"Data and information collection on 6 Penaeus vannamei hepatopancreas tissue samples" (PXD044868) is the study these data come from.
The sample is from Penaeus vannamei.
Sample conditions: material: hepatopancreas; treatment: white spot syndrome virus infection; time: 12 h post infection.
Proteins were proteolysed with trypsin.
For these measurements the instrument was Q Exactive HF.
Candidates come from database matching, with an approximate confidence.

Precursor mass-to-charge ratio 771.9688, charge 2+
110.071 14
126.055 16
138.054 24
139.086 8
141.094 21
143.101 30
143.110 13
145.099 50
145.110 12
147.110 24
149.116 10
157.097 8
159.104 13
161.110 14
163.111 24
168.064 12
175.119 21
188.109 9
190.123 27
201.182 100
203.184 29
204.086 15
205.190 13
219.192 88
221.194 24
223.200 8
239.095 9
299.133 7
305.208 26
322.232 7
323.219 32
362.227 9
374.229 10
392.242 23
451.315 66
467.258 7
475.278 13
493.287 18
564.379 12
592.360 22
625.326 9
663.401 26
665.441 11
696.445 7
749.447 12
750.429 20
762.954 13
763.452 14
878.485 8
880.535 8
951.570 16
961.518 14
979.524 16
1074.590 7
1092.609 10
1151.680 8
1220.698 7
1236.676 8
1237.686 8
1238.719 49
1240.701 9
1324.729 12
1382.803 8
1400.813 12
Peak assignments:
y1 451.315
y3 665.441
y5 880.535
y6 951.570
y8 1151.680
b1 392.242
b2 493.287
b3 592.360
b4 663.401
b5 750.429
b6 878.485
b7 979.524
b8 1092.609
b2-H2O 475.278
b7-H2O 961.518
b8-H2O 1074.590
parent-H2O 2+ 762.954
parent-NH3 2+ 763.452
intact tag 305.208
Proposed sequence: (itraq8)-STVASQTIK(itraq8) (confidence 99%)
Mods: an iTRAQ 8-plex tag on the N-terminus and an iTRAQ 8-plex tag on K9
Chemical formula: C53[13C]14H119N17[15N]2O21
Share of listed intensity explained: 28%
Cleavages seen: 8 of 8
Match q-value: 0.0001
Protein's organism: Penaeus vannamei
Neutral mass: 1541.923 Da